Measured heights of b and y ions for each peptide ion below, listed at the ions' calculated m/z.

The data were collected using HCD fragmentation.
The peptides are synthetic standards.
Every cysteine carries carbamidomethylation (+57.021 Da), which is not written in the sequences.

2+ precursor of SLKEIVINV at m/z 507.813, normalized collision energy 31
118.086/189 y1
201.123/90 b2
232.129/564 y2
329.218/80 b3
345.213/54 y3
458.261/264 b4
571.345/547 b5
670.413/999 b6
783.497/293 b7
814.503/54 y7
897.540/74 b8

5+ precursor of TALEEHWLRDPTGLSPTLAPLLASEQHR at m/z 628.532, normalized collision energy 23
173.092/168 b2
175.119/20 y1
220.622/6 y3(2+)
285.143/4 y4(2+)
286.176/21 b3
328.659/22 y5(2+)
341.164/5 b6(2+)
350.861/95 y9(3+)
364.178/34 y6(2+)
374.540/28 y10(3+)
412.235/5 y11(3+)
415.219/9 b4
417.875/7 b10(3+)
420.720/36 y7(2+)
440.236/37 y3
445.917/7 y12(3+)
477.262/21 y8(2+)
478.268/999 y13(3+)
483.909/3 b12(3+)
502.916/26 b13(3+)
507.279/188 y14(3+)
525.788/526 y9(2+)
540.611/29 b14(3+)
544.261/5 b5
561.307/213 y10(2+)
568.796/4 b9(2+)
569.279/23 y4
569.621/197 b15(3+)
601.972/9 b16(3+)
617.849/205 y11(2+)
626.309/33 b10(2+)
635.655/32 b17(3+)
656.311/85 y5
668.373/132 y12(2+)
673.350/48 b18(3+)
681.320/12 b6
697.029/19 b19(3+)
716.899/514 y13(2+)
720.390/5 y20(3+)
725.360/27 b12(2+)
727.348/93 y6
753.870/274 b13(2+)
758.085/9 y21(3+)
760.415/150 y14(2+)
810.412/331 b14(2+)
840.432/48 y7
853.928/337 b15(2+)
902.455/7 b16(2+)
952.979/65 b17(2+)
1009.521/26 b18(2+)
1045.039/20 b19(2+)
1050.569/52 y9
1121.606/8 y10
1251.612/4 b10

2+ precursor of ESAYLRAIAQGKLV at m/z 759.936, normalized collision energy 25
217.082/9 b2
231.170/57 y2
288.119/22 b3
359.265/32 y3
416.287/76 y4
451.182/16 b4
488.267/5 b9(2+)
544.345/32 y5
552.296/11 b10(2+)
564.266/8 b5
580.807/16 b11(2+)
615.382/72 y6
616.380/28 y11(2+)
644.854/201 b12(2+)
651.898/21 y12(2+)
695.414/41 y13(2+)
701.396/999 b13(2+)
720.367/22 b6
728.466/8 y7
791.405/24 b7
799.504/9 y8
904.489/158 b8
955.605/17 y9
975.526/108 b9
1068.689/12 y10
1103.584/168 b10
1160.606/100 b11
1231.752/5 y11
1288.701/49 b12

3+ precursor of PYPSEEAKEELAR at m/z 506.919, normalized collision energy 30
175.119/23 y1
246.156/10 y2
261.123/140 b2
309.166/1 y5(2+)
358.176/3 b3
359.240/15 y3
373.214/11 y6(2+)
408.732/30 y7(2+)
445.208/2 b4
473.254/11 y8(2+)
488.283/23 y4
537.775/31 y9(2+)
574.251/3 b5
581.291/90 y10(2+)
617.325/61 y5
629.817/999 y11(2+)
703.293/8 b6
711.349/92 y12(2+)
745.420/25 y6
774.330/3 b7
816.457/24 y7
945.500/15 y8
1074.543/9 y9
1161.575/13 y10

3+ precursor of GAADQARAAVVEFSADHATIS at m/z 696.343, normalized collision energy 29
106.050/262 y1
110.071/172 immonium H
129.066/101 b2
219.134/347 y2
371.186/51 b8(2+)
406.704/228 b9(2+)
456.238/322 b10(2+)
505.773/154 b11(2+)
570.294/142 b12(2+)
670.327/104 b7
714.342/123 y7
801.374/189 y8
812.401/343 b9
848.906/179 b17(2+)
884.424/292 b18(2+)
911.469/588 b10
934.948/999 b19(2+)
948.442/222 y9
991.490/135 b20(2+)
1010.538/175 b11
1077.485/122 y10
1139.580/200 b12

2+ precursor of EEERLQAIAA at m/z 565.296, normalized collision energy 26
161.092/580 y2
259.092/29 b2
274.176/51 y3
345.213/16 y4
393.193/83 b6(2+)
428.712/487 b7(2+)
473.272/5 y5
485.254/187 b8(2+)
520.772/78 b9(2+)
544.236/22 b4
657.320/35 b5
742.457/8 y7
785.379/166 b6
856.416/999 b7
871.500/40 y8
969.500/801 b8
1040.537/44 b9